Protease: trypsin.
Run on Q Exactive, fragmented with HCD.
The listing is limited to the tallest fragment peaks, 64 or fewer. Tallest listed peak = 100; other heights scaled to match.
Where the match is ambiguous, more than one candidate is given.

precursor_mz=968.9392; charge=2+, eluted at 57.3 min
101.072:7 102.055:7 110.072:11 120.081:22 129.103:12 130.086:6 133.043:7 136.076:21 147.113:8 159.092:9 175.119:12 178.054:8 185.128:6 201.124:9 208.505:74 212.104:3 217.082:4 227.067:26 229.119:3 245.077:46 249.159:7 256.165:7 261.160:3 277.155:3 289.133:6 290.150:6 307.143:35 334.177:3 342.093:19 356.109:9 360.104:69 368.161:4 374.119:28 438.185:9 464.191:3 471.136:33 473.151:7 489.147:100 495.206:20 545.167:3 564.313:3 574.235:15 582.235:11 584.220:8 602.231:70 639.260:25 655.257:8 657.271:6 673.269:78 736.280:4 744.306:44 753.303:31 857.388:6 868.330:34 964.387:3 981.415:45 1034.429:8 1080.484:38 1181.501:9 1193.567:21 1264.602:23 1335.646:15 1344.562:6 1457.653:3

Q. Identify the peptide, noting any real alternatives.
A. (+42.01)-SDEDIAALVIDNGSGMC(+57.02)K
Assignment confidence: 99%

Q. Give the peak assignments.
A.
mz,ion
102.055,a1
129.103,y1-H2O
130.086,y1-NH3
133.043,immonium C(cam)
147.113,y1
185.128,internal-IA
201.124,internal-DI-CO
217.082,a2
227.067,b2-H2O
229.119,internal-DI
245.077,b2
256.165,internal-IAA
289.133,y2-H2O
307.143,y2
342.093,internal-DED-H2O
356.109,b3-H2O
360.104,internal-DED
374.119,b3
438.185,y3
471.136,b4-H2O
489.147,b4
495.206,y4
574.235,a5
582.235,y5
584.220,b5-H2O
602.231,b5
639.260,y6
655.257,b6-H2O
673.269,b6
736.280,y7-NH3
744.306,b7
753.303,y7
857.388,b8
868.330,y8
964.387,y9-NH3
981.415,y9
1080.484,y10
1193.567,y11
1264.602,y12
1335.646,y13

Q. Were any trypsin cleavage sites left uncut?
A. No, none.

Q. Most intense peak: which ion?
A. m/z 489.147 is assigned as b4, that is, the first 4 residues (SDED), charge 1+.

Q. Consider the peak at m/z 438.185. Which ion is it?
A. The peak at m/z 438.185 is the ion y3, which here means the last 3 residues (MCK), charge 1+.